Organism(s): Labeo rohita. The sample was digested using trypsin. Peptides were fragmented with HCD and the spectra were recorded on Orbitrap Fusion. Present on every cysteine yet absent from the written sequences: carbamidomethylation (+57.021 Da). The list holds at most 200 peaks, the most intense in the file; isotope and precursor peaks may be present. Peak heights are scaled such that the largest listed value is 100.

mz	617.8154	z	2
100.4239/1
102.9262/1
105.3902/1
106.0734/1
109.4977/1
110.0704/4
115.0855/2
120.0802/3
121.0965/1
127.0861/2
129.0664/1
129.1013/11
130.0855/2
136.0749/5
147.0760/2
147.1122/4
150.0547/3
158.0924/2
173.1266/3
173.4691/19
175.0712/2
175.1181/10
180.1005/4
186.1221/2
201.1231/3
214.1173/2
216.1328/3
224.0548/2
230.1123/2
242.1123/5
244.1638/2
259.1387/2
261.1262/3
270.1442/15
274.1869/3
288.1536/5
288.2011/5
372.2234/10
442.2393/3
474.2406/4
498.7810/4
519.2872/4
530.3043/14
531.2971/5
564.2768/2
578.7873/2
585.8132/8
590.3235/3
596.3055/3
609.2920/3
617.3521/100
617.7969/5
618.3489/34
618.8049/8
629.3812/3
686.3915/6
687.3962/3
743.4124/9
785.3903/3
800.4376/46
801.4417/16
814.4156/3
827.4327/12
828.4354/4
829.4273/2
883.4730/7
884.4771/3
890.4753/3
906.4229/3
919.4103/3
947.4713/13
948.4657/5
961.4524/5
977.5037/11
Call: SSIM[+15.9949]GGGVGGQIR - almost certain, 99%
Modified residues: oxidation on M4
Formula: C49H87N17O18S
Theoretical neutral mass: 1233.6136 Da
Mass error: +2.2 ppm
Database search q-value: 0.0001
Precursor neutral mass: 1233.616 Da
Order not fixed by the main ion series: G9-Q11
Peak identities:
ion	m/z
a2	147.0760
y1-NH3	158.0924
internal SI-CO	173.1266
b2	175.0712
y1	175.1181
internal SI	201.1231
internal GGV	214.1173
internal IM[+15.9949]	261.1262
b3-H2O	270.1442
b3	288.1536
y2	288.2011
y10-CH4SO++	442.2393
y10++	474.2406
y5	530.3043
prec-CH4SO++	585.8132
prec-NH3++	609.2920
y6	629.3812
y7	686.3915
y7 isotope	687.3962
y8	743.4124
y9	800.4376
y9 isotope	801.4417
y10-CH4SO	883.4730
y10-CH4SO isotope	884.4771
y10	947.4713